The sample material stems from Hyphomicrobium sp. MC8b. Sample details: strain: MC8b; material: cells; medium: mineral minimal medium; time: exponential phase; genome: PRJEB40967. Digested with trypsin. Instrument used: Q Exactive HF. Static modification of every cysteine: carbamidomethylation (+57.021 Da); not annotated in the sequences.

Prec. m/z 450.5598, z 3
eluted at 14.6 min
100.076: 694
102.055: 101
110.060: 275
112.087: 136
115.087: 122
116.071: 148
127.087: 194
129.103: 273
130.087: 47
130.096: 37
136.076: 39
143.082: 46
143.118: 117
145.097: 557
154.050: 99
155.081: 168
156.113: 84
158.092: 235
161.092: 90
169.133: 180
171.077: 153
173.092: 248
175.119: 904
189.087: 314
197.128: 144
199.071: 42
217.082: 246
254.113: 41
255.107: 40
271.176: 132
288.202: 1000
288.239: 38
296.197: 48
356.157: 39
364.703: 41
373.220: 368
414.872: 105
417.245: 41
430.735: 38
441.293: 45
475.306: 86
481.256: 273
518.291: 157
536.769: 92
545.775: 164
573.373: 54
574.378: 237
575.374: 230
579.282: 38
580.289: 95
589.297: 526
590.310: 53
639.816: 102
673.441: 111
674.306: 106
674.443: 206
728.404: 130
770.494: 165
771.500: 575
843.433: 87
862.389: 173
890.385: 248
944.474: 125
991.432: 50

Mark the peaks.
175.119 y1 +R, 288.202 y2 +L, 417.245 y3 +E, 518.291 y4 +T, 373.220 y6++ +RA, 430.735 y7++ +D, 481.256 y8++ +T, 545.775 y9++ +E, 589.297 y10++ +S, 639.816 y11++ +T, 173.092 b2 +AT, 158.092 y1-NH3, 271.176 y2-NH3, 728.404 y6-NH3, 364.703 y6-NH3++, 843.433 y7-NH3, 944.474 y8-NH3, 536.769 y9-H2O++, 580.289 y10-H2O++, 155.081 b2-H2O, 145.097 a2, 161.092 internal TS-CO, 171.077 internal TS-H2O, 189.087 internal TS, 199.071 internal SE-H2O, 217.082 internal SE, 102.055 imm(E), 112.087 imm(R-NH3)

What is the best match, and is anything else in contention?
ATSETDRATELR
Probability correct: 99%
Not ruled out: none

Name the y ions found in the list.
y1, y2, y3, y4, y6, y7, y8, y9, y10 and y11.

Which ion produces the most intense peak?
Assignment for m/z 288.202: y2, i.e. the last 2 residues (LR), charge 1+.

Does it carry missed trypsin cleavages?
1 missed: after R7.

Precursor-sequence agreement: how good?
Referenced to the computed m/z of 450.5600, the error is -0.5 ppm.